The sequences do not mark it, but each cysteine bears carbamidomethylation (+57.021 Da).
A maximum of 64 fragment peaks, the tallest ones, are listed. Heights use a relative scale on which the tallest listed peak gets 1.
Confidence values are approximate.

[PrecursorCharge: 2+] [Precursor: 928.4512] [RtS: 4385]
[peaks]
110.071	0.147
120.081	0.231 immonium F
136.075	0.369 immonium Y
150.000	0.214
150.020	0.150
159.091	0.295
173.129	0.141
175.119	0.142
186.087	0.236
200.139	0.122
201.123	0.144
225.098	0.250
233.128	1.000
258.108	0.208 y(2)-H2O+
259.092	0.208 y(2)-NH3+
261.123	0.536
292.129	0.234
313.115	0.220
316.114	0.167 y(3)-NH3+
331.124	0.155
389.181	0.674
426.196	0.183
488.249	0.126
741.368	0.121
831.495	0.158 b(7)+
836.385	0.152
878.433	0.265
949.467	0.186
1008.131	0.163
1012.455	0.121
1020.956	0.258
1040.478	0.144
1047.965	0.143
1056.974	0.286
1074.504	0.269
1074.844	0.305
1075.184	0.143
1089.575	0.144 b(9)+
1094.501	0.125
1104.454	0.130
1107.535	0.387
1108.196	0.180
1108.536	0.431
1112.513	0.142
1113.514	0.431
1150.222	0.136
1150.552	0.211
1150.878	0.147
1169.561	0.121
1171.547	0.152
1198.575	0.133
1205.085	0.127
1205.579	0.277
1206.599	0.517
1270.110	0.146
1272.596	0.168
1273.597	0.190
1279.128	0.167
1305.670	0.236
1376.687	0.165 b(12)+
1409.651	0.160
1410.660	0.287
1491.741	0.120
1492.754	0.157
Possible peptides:
- EKLLYAIEETEGFGQE, probability 0.60
- something else, probability 0.40
Measured neutral mass: 1854.888 Da

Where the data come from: Taxonomy: Homo sapiens. The study asks how the lysosomal protein TMEM55B coordinates cellular responses to oxidative stress. GFP-tagged TMEM55B (wild type or the PPXY-motif mutant P66A) was immunoprecipitated from U2OS cells treated with or without sodium arsenite, and the interactors and ubiquitination sites of TMEM55B were identified by mass spectrometry. Sample conditions: strain: U2OS; material: cells; genotype: overexpression of TMEM55B-GFP; extract: GFP immunoprecipitation, gel bands. The digest was prepared with trypsin. Spectra from Orbitrap Fusion Lumos, fragmentation method HCD.